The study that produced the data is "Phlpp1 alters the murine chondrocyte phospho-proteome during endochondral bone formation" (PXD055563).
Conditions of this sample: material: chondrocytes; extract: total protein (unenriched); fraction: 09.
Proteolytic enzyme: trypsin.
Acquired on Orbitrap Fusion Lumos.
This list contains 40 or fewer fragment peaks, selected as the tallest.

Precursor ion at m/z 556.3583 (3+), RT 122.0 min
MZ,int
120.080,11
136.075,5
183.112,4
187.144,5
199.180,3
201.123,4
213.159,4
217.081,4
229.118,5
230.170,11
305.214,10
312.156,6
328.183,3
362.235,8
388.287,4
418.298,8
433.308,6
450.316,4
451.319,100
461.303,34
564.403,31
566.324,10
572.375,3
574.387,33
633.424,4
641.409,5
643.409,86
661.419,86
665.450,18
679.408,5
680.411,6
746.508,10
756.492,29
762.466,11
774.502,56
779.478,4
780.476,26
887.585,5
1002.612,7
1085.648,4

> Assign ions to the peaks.
451.319,y1
564.403,y2
665.450,y3
780.476,y4
362.235,b1
461.303,b2
574.387,b3
661.419,b4
774.502,b5
887.585,b6
1002.612,b7
762.466,y4-H2O
643.409,b4-H2O
756.492,b5-H2O
1085.648,b8-H2O
433.308,a2
633.424,a4
746.508,a5
183.112,internal-LS-H2O
201.123,internal-LS
213.159,internal-VL
217.081,internal-DT
229.118,internal-ID
305.214,whole tag

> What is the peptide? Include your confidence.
{"[TMTpro]-GVLSLIDTLK[TMTpro]": "99%"}